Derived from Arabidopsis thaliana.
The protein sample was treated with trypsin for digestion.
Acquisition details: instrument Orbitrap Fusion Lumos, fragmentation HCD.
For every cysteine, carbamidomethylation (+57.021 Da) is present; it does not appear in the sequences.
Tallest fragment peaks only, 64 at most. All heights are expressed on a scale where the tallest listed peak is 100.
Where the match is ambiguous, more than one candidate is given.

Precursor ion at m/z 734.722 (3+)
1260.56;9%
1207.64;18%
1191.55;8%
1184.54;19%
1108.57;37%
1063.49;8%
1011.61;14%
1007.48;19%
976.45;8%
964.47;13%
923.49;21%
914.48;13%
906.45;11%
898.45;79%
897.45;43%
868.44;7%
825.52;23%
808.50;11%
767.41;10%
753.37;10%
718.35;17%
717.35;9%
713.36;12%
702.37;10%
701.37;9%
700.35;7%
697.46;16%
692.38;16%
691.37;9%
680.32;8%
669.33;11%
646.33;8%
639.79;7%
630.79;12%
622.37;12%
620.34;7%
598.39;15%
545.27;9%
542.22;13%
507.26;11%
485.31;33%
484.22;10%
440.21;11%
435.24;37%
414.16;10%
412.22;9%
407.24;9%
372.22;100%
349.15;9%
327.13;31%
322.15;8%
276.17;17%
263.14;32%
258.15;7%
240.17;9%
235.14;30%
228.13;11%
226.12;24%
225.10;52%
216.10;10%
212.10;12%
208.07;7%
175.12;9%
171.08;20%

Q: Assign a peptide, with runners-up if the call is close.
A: SHPIPNTNDSQSVQVILPQK (confidence 0.99)

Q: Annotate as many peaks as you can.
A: 372.22 = y(3), 485.31 = y(4), 598.39 = y(5), 697.46 = y(6), 825.52 = y(7), 1011.61 = y(9), 225.10 = b(2), 322.15 = b(3), 435.24 = b(4), 646.33 = b(6), 976.45 = b(9), 1063.49 = b(10), 1191.55 = b(11), 639.79 = b(12)++, 258.15 = y(2)-NH3, 808.50 = y(7)-NH3, 1260.56 = b(12)-H2O, 630.79 = b(12)-H2O++, 680.32 = b(13)-H2O++, 407.24 = a(4), 542.22 = internal-PNTND

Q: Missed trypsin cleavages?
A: None present.

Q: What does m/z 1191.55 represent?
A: m/z 1191.55 is identified as b(11), representing the first 11 residues (SHPIPNTNDSQ), charge 1+.

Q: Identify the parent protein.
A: Guanosine nucleotide diphosphate dissociation inhibitor 1 (GDI1, Q96254), residues 306 to 325 (shared; other genes: 1).